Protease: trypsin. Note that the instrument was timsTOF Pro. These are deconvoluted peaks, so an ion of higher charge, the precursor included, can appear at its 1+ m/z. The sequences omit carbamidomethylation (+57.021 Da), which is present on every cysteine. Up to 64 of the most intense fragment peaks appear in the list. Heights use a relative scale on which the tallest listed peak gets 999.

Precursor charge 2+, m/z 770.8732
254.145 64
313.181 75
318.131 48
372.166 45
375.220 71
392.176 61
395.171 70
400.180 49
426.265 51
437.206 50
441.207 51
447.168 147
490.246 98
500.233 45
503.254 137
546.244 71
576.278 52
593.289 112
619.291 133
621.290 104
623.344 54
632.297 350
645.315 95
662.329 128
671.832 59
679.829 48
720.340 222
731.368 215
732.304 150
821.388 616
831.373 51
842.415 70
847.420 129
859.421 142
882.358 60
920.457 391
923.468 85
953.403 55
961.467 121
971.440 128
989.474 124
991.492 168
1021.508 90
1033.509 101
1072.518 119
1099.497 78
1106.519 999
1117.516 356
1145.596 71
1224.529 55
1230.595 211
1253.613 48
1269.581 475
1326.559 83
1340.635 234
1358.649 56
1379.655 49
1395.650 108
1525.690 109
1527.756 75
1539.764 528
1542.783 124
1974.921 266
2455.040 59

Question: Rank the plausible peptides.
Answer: ASLYN(+0.98)AVTTEDVEK
Confidence in the match: very strong, 99%
Alternatives: none in contention

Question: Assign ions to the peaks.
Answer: 375.22 -> y3, 447.17 -> internal TTED, 490.25 -> y4, 593.29 -> a6, 619.29 -> y5, 621.29 -> b6, 720.34 -> y6, 920.46 -> y8, 991.49 -> y9, 1106.52 -> y10, 1269.58 -> y11

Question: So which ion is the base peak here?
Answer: The peak at m/z 1106.519 is the ion y10, which here means the last 10 residues (NAVTTEDVEK), charge 1+.

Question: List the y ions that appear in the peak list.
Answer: y3, y4, y5, y6, y8, y9, y10 and y11.